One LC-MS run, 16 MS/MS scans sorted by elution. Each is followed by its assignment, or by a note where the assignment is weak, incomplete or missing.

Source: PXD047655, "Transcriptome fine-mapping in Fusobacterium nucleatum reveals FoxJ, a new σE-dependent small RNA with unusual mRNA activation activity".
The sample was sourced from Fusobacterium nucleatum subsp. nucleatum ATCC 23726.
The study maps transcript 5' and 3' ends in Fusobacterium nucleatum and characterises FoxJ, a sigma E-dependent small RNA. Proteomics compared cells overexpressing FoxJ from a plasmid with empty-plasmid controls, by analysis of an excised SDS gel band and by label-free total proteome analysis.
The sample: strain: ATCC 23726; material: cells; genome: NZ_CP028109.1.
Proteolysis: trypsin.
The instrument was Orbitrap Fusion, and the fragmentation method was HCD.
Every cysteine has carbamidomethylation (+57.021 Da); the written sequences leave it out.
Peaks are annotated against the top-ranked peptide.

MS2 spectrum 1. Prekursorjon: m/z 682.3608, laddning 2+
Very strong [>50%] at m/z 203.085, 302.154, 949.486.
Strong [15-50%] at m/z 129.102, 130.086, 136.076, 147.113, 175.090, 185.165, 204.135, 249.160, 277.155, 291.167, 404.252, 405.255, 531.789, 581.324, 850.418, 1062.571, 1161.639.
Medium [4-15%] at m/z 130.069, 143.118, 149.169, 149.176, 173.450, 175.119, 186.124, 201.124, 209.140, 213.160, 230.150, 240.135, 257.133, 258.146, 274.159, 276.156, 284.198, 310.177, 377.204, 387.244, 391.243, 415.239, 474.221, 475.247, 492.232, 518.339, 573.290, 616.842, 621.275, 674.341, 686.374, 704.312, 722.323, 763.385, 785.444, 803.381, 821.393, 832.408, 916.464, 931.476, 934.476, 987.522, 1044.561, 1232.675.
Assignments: y1-18 129.102 | y1-17 130.086 | y1 147.113 | a2 175.090 | int. VI-28 185.165 | b2 203.085 | int. VI 213.160 | int. SK[Methyl] 230.150 | y2-18 258.146 | a3 274.159 | y2 276.156 | int. AVI 284.198 | b3 302.154 | y3 377.204 | a4 387.244 | b4 415.239 | y4-18 474.221 | y8(2+) 475.247 | y4 492.232 | y9(2+) 531.789 | y10(2+) 581.324 | y11(2+) 616.842 | y5 621.275 | y6 763.385 | y7-18 832.408 | y7 850.418 | y8-18 931.476 | y8 949.486 | b9 987.522 | y9-18 1044.561 | y9 1062.571 | y10 1161.639 | y11 1232.675
Best candidate: MAVIVSK[Methyl]EDTEK (confidence 90%)
Molecular formula: C58H102N14O21S
Source protein: Phosphoribosylformylglycinamidine synthase (purL, D5RA32)

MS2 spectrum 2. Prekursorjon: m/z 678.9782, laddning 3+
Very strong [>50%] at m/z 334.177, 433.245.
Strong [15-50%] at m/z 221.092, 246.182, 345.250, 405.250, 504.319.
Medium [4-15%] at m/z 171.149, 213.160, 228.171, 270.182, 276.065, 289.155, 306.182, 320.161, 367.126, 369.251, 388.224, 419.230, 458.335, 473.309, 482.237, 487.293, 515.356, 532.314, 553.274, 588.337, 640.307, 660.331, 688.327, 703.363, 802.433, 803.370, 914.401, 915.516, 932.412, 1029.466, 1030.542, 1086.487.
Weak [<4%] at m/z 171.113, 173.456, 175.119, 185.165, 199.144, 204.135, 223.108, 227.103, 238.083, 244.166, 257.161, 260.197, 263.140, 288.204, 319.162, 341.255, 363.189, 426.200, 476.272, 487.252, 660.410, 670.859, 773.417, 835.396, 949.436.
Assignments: y1 175.119 | b2 257.161 | y4 482.237 | b4 487.252 | y5 553.274 | y6 640.307 | a6 660.331 | b6 688.327 | y7 803.370 | b7 835.396 | y8-18 914.401 | y8 932.412 | b8 949.436 | y9 1029.466 | y10 1086.487
Best candidate: NK[Methyl]TESNFNGPEYSASYGR (confidence 40%) / another sequence or form (confidence 60%)

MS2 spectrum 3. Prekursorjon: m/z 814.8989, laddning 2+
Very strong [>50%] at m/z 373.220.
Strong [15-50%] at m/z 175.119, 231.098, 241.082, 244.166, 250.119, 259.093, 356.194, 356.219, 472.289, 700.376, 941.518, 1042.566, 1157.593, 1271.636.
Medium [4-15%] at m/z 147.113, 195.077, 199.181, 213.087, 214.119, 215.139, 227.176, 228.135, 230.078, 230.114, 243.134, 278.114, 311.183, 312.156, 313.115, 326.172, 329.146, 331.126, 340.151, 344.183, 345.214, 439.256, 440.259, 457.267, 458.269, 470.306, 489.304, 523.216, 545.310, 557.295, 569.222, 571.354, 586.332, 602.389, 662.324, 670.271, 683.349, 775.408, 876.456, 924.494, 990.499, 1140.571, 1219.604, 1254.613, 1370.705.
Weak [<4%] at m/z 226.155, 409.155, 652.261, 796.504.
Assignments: y1 175.119 | int. VN 214.119 | int. LN 228.135 | int. ND 230.078 | int. TQ 230.114 | a2 231.098 | b2-18 241.082 | b2 259.093 | int. NDT-18 313.115 | int. VND 329.146 | int. NDT 331.126 | b3-18 340.151 | y3-17 356.194 | y3 373.220 | y4 472.289 | b5-18 569.222 | y5 586.332 | b6-18 670.271 | y6-17 683.349 | y6 700.376 | y8-17 924.494 | y8 941.518 | y9 1042.566 | y10-17 1140.571 | y10 1157.593 | y11-17 1254.613 | y11 1271.636 | y12 1370.705
Best candidate: EEVNDTQLNNVPTR (confidence 99%)
Molecular formula: C66H109N21O27
Source protein: Autotransporter domain-containing protein (HMPREF0397_1414, D5RDX9)
Termini: one end was not made by the enzyme

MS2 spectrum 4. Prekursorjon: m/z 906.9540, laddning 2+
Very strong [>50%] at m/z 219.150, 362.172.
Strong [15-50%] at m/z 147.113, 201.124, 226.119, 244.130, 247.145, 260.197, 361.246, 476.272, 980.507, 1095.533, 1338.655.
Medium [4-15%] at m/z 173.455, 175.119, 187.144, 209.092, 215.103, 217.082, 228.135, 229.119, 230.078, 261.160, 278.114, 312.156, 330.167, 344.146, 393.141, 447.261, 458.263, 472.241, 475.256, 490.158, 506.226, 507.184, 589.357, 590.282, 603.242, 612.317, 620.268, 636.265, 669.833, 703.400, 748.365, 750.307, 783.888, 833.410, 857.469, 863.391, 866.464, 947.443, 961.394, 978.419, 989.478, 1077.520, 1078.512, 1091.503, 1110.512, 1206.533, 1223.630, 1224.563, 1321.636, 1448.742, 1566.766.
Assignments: y1 147.113 | int. DI-28 201.124 | int. VD 215.103 | int. DT 217.082 | a2 219.150 | int. NI 228.135 | int. DI 229.119 | int. N[Deamidated]N 230.078 | int. DK 244.130 | b2 247.145 | y2 260.197 | int. NY 278.114 | int. IDT-18 312.156 | int. IDT 330.167 | int. DID 344.146 | y3 361.246 | b3 362.172 | int. N[Deamidated]NY 393.141 | a4 447.261 | y4-18 458.263 | int. DIDK 472.241 | b4 475.256 | y4 476.272 | int. YNID 506.226 | int. N[Deamidated]NYN 507.184 | y5 589.357 | b5 590.282 | y10(2+) 612.317 | y11(2+) 669.833 | y6 703.400 | y13(2+) 783.888 | b7 833.410 | y7 866.464 | b8 947.443 | y8 980.507 | y9-18 1077.520 | y9-17 1078.512 | y9 1095.533 | b9 1110.512 | y10 1223.630 | b10 1224.563 | y11-17 1321.636 | y11 1338.655 | y13 1566.766
Best candidate: FVDIDKN[Deamidated]NYNIDTIK (confidence 98%)
Molecular formula: C81H125N19O28
Source protein: UDP-4-keto-6-deoxy-N-acetylglucosamine 4-aminotransferase (pseC, D5RFF7)

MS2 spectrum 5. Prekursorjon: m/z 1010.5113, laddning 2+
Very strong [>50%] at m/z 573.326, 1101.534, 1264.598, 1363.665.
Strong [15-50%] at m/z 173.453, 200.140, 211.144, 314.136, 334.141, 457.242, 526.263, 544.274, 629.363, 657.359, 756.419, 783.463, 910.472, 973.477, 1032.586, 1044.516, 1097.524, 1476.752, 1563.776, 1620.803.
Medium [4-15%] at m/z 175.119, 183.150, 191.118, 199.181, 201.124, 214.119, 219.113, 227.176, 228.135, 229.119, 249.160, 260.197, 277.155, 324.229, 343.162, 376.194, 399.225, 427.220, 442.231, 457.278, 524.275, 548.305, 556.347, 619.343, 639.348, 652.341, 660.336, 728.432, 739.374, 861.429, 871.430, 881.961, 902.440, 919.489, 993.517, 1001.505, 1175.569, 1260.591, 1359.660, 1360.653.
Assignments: y1 175.119 | int. GK[Methyl] 200.140 | int. SI 201.124 | int. YL-28 249.160 | int. YL 277.155 | y4 376.194 | b5 457.242 | b11(2+) 524.275 | b6-18 526.263 | b6 544.274 | a7 629.363 | b7-18 639.348 | y6 652.341 | b7 657.359 | a8 728.432 | y7 739.374 | b8 756.419 | y17(2+) 881.961 | y8 902.440 | y18(2+) 910.472 | b9 919.489 | y9 973.477 | parent-18(2+) 1001.505 | y10 1044.516 | y11 1101.534 | y12 1264.598 | y13 1363.665 | y14 1476.752 | y15 1563.776 | y16 1620.803
Best candidate: AEGK[Methyl]GSIVYGAAYSYLGSGR (confidence 90%)
Molecular formula: C90H138N24O29
Source protein: Outer membrane autotransporter barrel domain protein (HMPREF0397_1639, D5REK4)

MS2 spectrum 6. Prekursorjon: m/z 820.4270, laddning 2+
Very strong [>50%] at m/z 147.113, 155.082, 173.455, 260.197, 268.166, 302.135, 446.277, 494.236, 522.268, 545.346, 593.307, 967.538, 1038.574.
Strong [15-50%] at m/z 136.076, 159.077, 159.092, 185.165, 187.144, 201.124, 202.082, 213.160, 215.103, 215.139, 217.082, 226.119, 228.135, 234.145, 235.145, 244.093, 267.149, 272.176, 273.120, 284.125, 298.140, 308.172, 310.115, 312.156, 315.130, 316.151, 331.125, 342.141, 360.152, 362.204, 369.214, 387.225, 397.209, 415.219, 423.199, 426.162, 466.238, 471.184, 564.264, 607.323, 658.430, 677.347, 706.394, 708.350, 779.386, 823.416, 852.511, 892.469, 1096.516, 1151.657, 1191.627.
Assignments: y1 147.113 | b2 159.077 | imm. W 159.092 | int. AN[Deamidated]G 244.093 | y2 260.197 | b3 273.120 | int. GHL 308.172 | int. N[Deamidated]GH 310.115 | int. NSE 331.125 | b4-18 342.141 | b4 360.152 | int. N[Deamidated]GHL 423.199 | y3 446.277 | b5-18 471.184 | y4 545.346 | y5 658.430 | y7 852.511 | y8 967.538 | y9 1038.574 | y10 1151.657
Best candidate: TGNSELAN[Deamidated]GHLVWLK (confidence 99%)
Molecular formula: C73H114N20O23
Source protein: Outer membrane autotransporter barrel domain protein (HMPREF0397_1639, D5REK4)

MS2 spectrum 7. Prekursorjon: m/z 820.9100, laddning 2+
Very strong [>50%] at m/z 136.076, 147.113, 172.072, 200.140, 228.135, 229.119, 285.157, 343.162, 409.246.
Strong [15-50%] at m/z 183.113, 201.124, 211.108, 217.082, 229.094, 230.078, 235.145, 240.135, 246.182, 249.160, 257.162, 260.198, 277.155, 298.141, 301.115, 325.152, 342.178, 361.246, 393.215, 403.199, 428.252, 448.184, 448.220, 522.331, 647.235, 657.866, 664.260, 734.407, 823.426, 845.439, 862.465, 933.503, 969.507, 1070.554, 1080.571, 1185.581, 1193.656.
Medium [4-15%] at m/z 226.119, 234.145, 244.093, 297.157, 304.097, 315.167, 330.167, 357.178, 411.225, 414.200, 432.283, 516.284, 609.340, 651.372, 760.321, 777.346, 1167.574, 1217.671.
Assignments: imm. Y 136.076 | y1 147.113 | a2 200.140 | b2-17 211.108 | b2 228.135 | y2 246.182 | int. GNE 301.115 | a3 315.167 | b3-18 325.152 | int. IDT 330.167 | b3 343.162 | int. NEI 357.178 | y3 409.246 | int. GNEI 414.200 | int. FGNE 448.184 | y4 522.331 | y5 651.372 | y8 969.507 | y9 1070.554 | y10-18 1167.574 | y10 1185.581
Best candidate: INN[Deamidated]IDTFGNEIYVK (confidence 70%) / IN[Deamidated]NIDTFGNEIYVK (confidence 20%) / INNIDTFGNEIYVK at M+1 (confidence 5%)
Source protein: cysteine synthase (cysK, D5RBE8)

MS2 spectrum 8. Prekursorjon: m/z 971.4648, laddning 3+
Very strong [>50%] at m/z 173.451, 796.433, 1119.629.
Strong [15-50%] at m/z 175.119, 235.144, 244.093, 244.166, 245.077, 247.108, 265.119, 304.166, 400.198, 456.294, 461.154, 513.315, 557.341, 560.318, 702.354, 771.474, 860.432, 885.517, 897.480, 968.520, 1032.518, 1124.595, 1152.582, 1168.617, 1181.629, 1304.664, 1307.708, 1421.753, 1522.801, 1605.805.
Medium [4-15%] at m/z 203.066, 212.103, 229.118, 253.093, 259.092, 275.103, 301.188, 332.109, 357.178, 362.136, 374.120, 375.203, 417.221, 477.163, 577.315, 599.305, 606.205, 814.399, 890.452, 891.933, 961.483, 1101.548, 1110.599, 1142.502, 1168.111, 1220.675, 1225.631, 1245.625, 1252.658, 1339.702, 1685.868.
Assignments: y1 175.119 | a2 265.119 | b2-18 275.103 | int. GVF 304.166 | int. SDE 332.109 | b3-18 362.136 | int. DEE 374.120 | int. GVFA 375.203 | y4 456.294 | int. SDEE 461.154 | b4-18 477.163 | y5 557.341 | y10(2+) 560.318 | b5-18 606.205 | y7 771.474 | y8 885.517 | y10 1119.629 | y11 1220.675 | y12 1307.708 | y13 1421.753 | y14 1522.801 | y15 1685.868
Best candidate: EYSDEEVGVFAYTNSTPHNTITPIAR at M+1 (confidence 90%)
Molecular formula: C128H191N33O45
Source protein: Galactose-1-phosphate uridylyltransferase (galT, Q8RHC9)

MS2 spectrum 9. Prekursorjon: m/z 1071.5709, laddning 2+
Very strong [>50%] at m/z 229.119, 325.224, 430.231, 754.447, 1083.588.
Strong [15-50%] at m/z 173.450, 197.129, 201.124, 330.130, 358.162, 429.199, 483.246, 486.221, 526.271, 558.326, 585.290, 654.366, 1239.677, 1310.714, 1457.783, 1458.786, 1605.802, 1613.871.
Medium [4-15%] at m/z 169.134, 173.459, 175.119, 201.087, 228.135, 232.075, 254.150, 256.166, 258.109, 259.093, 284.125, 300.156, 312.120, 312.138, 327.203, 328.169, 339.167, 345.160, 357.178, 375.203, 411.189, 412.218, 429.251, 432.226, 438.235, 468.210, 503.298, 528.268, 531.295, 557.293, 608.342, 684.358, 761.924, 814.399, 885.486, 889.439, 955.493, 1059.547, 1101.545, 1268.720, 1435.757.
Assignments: int. VP-28 169.134 | int. VP 197.129 | int. EA 201.087 | a2 201.124 | int. AVG 228.135 | b2 229.119 | int. GVP 254.150 | int. VGV 256.166 | int. EE 259.093 | int. PGE 284.125 | int. EAV 300.156 | int. EEA-18 312.120 | int. PVK 325.224 | int. AVGV 327.203 | int. MPV 328.169 | int. EEA 330.130 | int. EAVG 357.178 | b3 358.162 | int. GVFA 375.203 | b4-18 411.189 | y4-18 412.218 | b4 429.199 | y4 430.231 | int. PTMPV 526.271 | b5 528.268 | a6 557.293 | y5 558.326 | b6 585.290 | int. PVKPGE 608.342 | int. PTMPVK 654.366 | b7 684.358 | y7 754.447 | y8 885.486 | y10 1083.588 | y12 1239.677 | y13 1310.714 | y14 1457.783 | y14 13C 1458.786 | y16 1613.871
Best candidate: VEEAVGVFAGVPTMPVKPGEK at M+1 (confidence 99%)
Molecular formula: C97H157N23O29S
Source protein: Outer membrane autotransporter barrel domain protein (HMPREF0397_0489, D5RBA4)

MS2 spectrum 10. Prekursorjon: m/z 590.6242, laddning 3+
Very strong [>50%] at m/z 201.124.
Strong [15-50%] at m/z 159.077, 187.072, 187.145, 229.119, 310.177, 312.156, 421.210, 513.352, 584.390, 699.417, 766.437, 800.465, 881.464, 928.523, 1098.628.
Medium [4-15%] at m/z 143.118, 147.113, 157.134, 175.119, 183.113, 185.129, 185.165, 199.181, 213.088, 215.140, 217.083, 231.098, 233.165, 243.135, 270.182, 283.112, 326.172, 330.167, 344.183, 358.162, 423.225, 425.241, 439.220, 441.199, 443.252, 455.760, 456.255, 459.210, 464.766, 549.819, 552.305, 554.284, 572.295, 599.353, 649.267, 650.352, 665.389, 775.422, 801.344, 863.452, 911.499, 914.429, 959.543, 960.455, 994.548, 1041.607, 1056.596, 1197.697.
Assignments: y1 147.113 | b6-64 649.267 | y6 775.422 | y8 959.543 | y9 1056.596
Best candidate: MYGM[Oxidation]DVPALEEELKK at M+1 (confidence 30%) / M[Oxidation]YGMDVPALEEELKK at M+1 (confidence 15%) / another sequence or form (confidence 55%)
Same sequence; the site is what is uncertain.

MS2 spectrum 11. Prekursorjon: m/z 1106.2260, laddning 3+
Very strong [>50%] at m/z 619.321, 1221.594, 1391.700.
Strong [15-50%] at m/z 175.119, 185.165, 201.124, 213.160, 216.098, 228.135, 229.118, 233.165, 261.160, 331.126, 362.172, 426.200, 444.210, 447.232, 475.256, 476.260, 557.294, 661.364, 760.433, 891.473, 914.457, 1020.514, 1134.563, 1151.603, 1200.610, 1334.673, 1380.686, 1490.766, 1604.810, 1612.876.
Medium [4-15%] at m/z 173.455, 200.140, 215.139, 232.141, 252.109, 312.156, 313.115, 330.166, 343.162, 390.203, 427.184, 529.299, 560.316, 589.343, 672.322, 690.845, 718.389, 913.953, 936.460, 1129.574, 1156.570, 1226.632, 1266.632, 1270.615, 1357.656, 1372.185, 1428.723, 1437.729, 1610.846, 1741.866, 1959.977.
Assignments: y1 175.119 | int. NI-28 200.140 | a2 201.124 | int. TI 215.139 | int. TN 216.098 | int. NI 228.135 | b2 229.118 | y2 232.141 | int. HN 252.109 | b3-18 312.156 | int. DTN-18 313.115 | b3 330.166 | int. DTN 331.126 | int. NID 343.162 | b4-18 426.200 | b4-17 427.184 | b4 444.210 | y4 447.232 | a5 529.299 | b5 557.294 | y5 560.316 | y6 661.364 | b6 672.322 | y7 760.433 | y8 891.473 | b16(2+) 913.953 | b16(2+) 13C 914.457 | y17-17(2+) 936.460 | y9 1020.514 | y10 1134.563 | y21(2+) 1151.603 | y22-17(2+) 1200.610 | y11 1221.594 | y23(2+) 1266.632 | b23-17(2+) 1270.615 | y12 1334.673 | y25-17(2+) 1372.185 | y25(2+) 1380.686 | y13 1391.700 | b13 1428.723 | y14 1490.766 | y15 1604.810 | y16 1741.866 | y18 1959.977
Best candidate: IDTNIDLDDSK[Methyl]IAFHNVGLSNEMVTINTGR (confidence 85%) / another sequence or form (confidence 15%)
Molecular formula: C141H230N40O50S
Source protein: Autotransporter domain-containing protein (HMPREF0397_1414, D5RDX9)

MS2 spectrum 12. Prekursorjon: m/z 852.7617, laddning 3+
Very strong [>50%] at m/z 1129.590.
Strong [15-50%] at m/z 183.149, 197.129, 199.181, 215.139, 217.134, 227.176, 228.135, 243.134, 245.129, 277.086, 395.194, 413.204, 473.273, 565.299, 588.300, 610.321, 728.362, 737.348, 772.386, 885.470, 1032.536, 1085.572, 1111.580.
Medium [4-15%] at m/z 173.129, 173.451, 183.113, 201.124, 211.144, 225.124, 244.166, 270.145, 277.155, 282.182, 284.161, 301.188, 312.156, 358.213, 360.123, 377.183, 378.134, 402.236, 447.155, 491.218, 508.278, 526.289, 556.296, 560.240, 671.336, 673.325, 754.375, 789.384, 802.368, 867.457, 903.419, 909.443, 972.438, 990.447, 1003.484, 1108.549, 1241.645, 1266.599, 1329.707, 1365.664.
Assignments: a2 201.124 | b5 556.296 | b11 1111.580 | y11-17 1266.599
Best candidate: VEDLVGDIAKACTISTFHSFGMR at M+2 (confidence 30%) / VEELVGDVAKACTISTFHSFGMR at M+2 (confidence 5%) / another sequence or form (confidence 65%)
The fragments do not clearly separate these candidates.

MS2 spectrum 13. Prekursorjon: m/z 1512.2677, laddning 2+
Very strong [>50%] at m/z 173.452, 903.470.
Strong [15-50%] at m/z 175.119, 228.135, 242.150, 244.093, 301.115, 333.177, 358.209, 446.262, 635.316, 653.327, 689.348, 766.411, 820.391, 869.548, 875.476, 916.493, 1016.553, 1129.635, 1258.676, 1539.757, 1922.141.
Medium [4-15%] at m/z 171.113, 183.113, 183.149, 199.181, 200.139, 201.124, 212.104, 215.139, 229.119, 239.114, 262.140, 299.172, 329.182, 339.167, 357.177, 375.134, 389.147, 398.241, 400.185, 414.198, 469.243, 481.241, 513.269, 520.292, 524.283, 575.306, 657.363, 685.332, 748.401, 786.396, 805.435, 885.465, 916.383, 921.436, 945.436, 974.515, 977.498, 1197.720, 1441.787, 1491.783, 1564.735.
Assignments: y2 262.140 | int. GEN 301.115 | y3 333.177 | int. NEL-18 339.167 | int. NEL 357.177 | int. MNE 375.134 | int. IGEN 414.198 | y4 446.262 | int. HTEL 481.241 | b5 524.283 | y5 575.306 | b6-18 635.316 | b6 653.327 | y6 689.348 | b7-18 748.401 | b7 766.411 | y7 820.391 | a8 875.476 | b8-18 885.465 | b8 903.470 | y8 921.436 | b9 1016.553 | b10 1129.635 | b11 1258.676
Best candidate: ALTHTELHIIESIGENTQLTMNELADK at M+2 (confidence 85%) / ALTHTELHIIESIGEN[Deamidated]TQLTMNELADK at M+1 (confidence 10%) / ALTHTELHIIESIGENTQ[Deamidated]LTMNELADK at M+1 (confidence 5%)
Deamidation and a 13C precursor both add about 1 Da.
Molecular formula: C129H213N35O46S
Source protein: Transcriptional regulator, MarR family (HMPREF0397_0330, D5RAU5)

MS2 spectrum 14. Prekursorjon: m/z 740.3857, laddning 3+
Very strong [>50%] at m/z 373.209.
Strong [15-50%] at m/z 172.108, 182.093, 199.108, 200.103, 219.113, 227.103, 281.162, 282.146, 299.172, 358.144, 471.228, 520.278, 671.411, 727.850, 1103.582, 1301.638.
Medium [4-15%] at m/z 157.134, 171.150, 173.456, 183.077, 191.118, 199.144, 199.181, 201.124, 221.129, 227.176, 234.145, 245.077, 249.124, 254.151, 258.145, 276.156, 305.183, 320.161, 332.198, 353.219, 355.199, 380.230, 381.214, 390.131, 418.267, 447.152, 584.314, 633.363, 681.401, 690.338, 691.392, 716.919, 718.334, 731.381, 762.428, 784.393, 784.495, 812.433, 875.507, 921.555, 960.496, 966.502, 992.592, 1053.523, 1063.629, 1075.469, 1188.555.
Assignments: int. VV-28 171.150 | a2 172.108 | b2-18 182.093 | b2-17 183.077 | int. FA-28 191.118 | int. PE-28 199.108 | int. VV 199.144 | int. IL-28 199.181 | b2 200.103 | int. FA 219.113 | int. FT-28 221.129 | int. PE 227.103 | int. IL 227.176 | int. FT 249.124 | y2-18 258.145 | y2 276.156 | b3-18 281.162 | b3-17 282.146 | b3 299.172 | int. TFA 320.161 | y3-18 355.199 | int. PME 358.144 | y3 373.209 | b4-18 380.230 | b4-17 381.214 | int. PMEI 471.228 | y4 520.278 | int. PMEIL 584.314 | y5 633.363 | b13-18(2+) 727.850 | int. PMEILF 731.381 | b14-18(2+) 784.393 | y16(2+) 960.496 | y9 1103.582
Best candidate: QAVVFTFANHPMEILFPEK at M+1 (confidence 90%)
Molecular formula: C105H156N24O27S
Source protein: Riboflavin biosynthesis protein (ribF, D5RBN4)

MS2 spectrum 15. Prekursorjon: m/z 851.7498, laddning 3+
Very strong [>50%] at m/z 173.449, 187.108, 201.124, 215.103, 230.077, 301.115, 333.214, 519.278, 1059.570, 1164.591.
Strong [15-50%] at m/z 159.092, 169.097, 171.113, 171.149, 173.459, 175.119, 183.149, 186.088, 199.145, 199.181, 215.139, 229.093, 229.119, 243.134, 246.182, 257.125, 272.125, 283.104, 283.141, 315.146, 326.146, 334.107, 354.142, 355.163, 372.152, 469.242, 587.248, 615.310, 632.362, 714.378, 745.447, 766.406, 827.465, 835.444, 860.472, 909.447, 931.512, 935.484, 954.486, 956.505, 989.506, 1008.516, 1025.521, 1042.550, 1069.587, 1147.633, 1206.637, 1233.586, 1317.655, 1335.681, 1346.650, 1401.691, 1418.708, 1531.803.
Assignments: nothing assigned
Best candidate: not identified

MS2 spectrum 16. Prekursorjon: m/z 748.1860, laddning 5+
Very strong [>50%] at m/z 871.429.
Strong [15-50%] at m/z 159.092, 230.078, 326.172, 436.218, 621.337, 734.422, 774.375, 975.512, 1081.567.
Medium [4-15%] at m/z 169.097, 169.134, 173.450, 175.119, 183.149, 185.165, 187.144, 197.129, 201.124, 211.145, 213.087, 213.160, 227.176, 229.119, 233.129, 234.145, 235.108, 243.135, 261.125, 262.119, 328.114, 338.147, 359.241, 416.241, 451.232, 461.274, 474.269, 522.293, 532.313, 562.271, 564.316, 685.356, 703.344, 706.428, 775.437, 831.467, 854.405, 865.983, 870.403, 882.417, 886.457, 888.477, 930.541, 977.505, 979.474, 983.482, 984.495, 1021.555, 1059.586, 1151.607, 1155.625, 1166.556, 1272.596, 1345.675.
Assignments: int. PA 169.097 | int. PV-28 169.134 | y1 175.119 | int. IP-28 183.149 | int. PV 197.129 | int. ID-28 201.124 | int. IP 211.145 | int. DP 213.087 | int. LL 227.176 | int. ID 229.119 | int. ND 230.078 | int. YP-28 233.129 | int. YP 261.125 | int. PDL 326.172 | int. DPD 328.114 | b3 338.147 | y3 359.241 | b8(2+) 416.241 | y8(2+) 436.218 | b4 451.232 | y4 474.269 | int. PVFAM[Oxidation] 562.271 | b5 564.316 | b6 621.337 | y6 703.344 | a7 706.428 | b7 734.422 | y7 774.375 | b8 831.467 | y8-17 854.405 | y8 871.429 | b9 930.541 | y10 1081.567 | y12 1345.675
Best candidate: EAHLLGIPVFAM[Oxidation]IDTNVDPDLITYPIPANDDAIR at M+1 (confidence 85%) / another sequence or form (confidence 15%)
Molecular formula: C168H263N41O53S
Source protein: Small ribosomal subunit protein uS2 (rpsB, Q8RIH7)